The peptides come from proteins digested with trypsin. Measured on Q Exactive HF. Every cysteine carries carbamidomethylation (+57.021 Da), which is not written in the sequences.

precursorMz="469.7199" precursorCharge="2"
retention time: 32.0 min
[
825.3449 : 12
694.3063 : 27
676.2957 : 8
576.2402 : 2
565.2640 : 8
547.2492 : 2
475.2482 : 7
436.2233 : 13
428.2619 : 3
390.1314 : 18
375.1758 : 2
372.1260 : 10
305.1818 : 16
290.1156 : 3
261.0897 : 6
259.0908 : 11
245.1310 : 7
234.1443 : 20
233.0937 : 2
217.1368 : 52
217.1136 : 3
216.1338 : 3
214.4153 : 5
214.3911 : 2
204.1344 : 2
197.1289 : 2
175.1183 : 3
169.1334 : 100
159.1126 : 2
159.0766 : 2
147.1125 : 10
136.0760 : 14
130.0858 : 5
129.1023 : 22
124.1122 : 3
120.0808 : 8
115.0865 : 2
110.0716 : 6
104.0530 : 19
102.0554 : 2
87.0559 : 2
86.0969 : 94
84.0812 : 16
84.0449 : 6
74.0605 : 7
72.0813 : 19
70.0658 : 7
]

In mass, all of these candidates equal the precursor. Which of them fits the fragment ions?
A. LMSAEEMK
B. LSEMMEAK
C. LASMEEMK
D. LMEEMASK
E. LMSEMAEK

D, LMEEMASK.

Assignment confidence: 99%
Assignments: 147.1125 -> y(1) +K | 234.1443 -> y(2) +S | 305.1818 -> y(3) +A | 436.2233 -> y(4) +M | 565.2640 -> y(5) +E | 694.3063 -> y(6) +E | 825.3449 -> y(7) +M | 245.1310 -> b(2) +LM | 129.1023 -> y(1)-H2O | 130.0858 -> y(1)-NH3 | 216.1338 -> y(2)-H2O | 547.2492 -> y(5)-H2O | 676.2957 -> y(6)-H2O | 217.1368 -> a(2) | 159.0766 -> int(AS) | 233.0937 -> int(ME-CO) | 259.0908 -> int(EE) | 261.0897 -> int(ME) | 290.1156 -> int(MAS) | 390.1314 -> int(MEE) | 84.0449 -> imm. E-H2O | 84.0812 -> imm. K-NH3 | 86.0969 -> imm. L/I | 102.0554 -> imm. E | 104.0530 -> imm. M